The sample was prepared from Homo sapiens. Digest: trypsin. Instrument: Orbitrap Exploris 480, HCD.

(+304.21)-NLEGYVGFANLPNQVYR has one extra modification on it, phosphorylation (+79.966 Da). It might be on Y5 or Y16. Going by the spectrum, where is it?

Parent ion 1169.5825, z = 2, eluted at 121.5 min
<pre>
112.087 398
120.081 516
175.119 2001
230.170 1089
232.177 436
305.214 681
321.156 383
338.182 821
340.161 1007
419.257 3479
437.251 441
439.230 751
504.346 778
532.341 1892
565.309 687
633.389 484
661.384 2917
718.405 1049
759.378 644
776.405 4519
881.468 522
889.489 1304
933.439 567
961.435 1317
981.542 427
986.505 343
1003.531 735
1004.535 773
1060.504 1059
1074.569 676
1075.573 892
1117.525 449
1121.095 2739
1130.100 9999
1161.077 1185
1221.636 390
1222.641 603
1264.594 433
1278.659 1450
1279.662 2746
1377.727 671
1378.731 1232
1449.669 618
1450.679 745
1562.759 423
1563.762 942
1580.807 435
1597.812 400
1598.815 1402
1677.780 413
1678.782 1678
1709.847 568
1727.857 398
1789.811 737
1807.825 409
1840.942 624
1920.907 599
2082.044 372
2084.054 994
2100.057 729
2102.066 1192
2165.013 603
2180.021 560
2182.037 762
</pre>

Site: Y5. Peptide: (+304.21)-NLEGY(+79.97)VGFANLPNQVYR. Evidence: y6 at 776.405, b5 at 961.435 and y11 at 1278.659. Fits Y5. Does not fit Y16.

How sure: confident
Annotation:
112.09 → immonium R-NH3
120.08 → immonium F
175.12 → y1
305.21 → cleaved tag
321.16 → y2-NH3
338.18 → y2
340.16 → PNQ internal
419.26 → b1
437.25 → y3
439.23 → NLPN internal
504.35 → a2
532.34 → b2
565.31 → y4
633.39 → a3
661.38 → b3
718.41 → b4
759.38 → y6-NH3
776.41 → y6
889.49 → y7
933.44 → a5
961.44 → b5
986.51 → y8-NH3
1003.53 → y8
1004.54 → y8 13C
1060.50 → b6
1074.57 → y9
1075.57 → y9 13C
1117.53 → b7
1161.08 → parent-NH3²⁺
1221.64 → y10
1264.59 → b8
1278.66 → y11
1377.73 → y12
1449.67 → b10
1450.68 → b10 13C
1562.76 → b11
1677.78 → y14